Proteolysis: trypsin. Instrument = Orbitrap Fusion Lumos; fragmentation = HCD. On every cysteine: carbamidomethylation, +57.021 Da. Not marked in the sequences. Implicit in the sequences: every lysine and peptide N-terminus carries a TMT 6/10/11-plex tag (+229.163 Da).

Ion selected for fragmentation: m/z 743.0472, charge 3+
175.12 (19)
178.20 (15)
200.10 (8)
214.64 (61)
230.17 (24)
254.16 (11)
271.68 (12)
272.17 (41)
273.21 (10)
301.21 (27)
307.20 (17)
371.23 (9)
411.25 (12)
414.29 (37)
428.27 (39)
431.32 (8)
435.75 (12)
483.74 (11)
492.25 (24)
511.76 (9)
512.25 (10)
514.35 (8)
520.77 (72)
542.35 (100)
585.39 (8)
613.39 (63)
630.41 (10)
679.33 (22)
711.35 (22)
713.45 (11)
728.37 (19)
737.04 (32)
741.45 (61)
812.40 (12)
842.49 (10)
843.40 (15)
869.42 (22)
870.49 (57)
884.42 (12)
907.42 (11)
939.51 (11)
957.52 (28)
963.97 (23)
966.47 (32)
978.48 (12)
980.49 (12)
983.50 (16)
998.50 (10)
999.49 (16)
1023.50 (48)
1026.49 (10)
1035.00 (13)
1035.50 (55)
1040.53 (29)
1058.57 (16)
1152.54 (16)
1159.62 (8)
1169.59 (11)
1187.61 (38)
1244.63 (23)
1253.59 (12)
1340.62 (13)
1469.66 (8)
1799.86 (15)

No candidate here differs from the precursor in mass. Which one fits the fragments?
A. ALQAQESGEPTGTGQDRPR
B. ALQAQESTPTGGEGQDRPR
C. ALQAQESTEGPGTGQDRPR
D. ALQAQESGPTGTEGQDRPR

Result: C, ALQAQESTEGPGTGQDRPR.

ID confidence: almost certain, 99%
Peak identities:
y1 175.12
internal QA 200.10
y3^2 214.64
intact tag 230.17
y2-18 254.16
y2 272.17
a1 273.21
b1 301.21
y3-17 411.25
b2 414.29
y3 428.27
y9-17^2 483.74
y9^2 492.25
y10-18^2 511.76
y10-17^2 512.25
a3 514.35
y10^2 520.77
b3 542.35
a4 585.39
b4 613.39
y13^2 679.33
y6-17 711.35
a5 713.45
y6 728.37
prec-18^3 737.04
b5 741.45
y7-17 812.40
a6 842.49
y16^2 843.40
y8-17 869.42
b6 870.49
y17^2 907.42
b7-18 939.51
b7 957.52
y18^2 963.97
y9-17 966.47
b17^2 978.48
y9 983.50
y10-17 1023.50
y10 1040.53
b8 1058.57
y11-17 1152.54
a9 1159.62
b9 1187.61
b10 1244.63
y12-17 1253.59
y13-17 1340.62
y14-17 1469.66
b16 1799.86